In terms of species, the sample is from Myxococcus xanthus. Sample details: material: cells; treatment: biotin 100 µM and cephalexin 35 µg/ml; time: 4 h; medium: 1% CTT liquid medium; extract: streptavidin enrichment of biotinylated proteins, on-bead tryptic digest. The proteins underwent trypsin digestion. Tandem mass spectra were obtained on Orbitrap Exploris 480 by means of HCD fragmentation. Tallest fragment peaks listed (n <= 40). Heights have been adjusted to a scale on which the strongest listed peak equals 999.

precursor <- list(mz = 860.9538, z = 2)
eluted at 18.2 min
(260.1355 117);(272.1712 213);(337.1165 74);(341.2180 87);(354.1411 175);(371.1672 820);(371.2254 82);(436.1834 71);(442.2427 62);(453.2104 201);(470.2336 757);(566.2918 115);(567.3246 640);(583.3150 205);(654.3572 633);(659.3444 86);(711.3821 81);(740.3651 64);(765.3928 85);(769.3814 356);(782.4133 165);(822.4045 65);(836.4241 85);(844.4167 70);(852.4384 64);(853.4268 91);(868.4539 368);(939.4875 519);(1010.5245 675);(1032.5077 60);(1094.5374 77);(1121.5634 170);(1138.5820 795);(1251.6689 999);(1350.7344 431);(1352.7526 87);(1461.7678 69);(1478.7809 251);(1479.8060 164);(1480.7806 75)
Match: NQQVIQAAVDSPPTPR (confidence 99%)
PTMs: none
Chemical formula: C73H121N23O25
Bonds covered: 11 of 15
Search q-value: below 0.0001
Protein match: ABC-three component systems C-terminal domain-containing protein (MXAN_1904, Q1DB24)
Location: 189-204
Taxon: Myxococcus xanthus
Observed mass: 1719.893 Da
Residues the ladder does not order: N1-Q2, P12-T14, P15-R16
Assigned peaks: y12 1251.67, b3 371.17, y11 1138.58, b4 470.23, y10 1010.52, y5 567.32, y6 654.36, y9 939.49, y13 1350.73, y8 868.45, y7 769.38, y14 1478.78, y2 272.17, b5 583.32, b4-NH3 453.21, b3-NH3 354.14, y11-NH3 1121.56, b7 782.41, b5-NH3 566.29, internal-QVI 341.22, b8-NH3 836.42, b7-NH3 765.39, b6 711.38, y14-NH3 1461.77, precursor-NH3 2+ 852.44, a4 442.24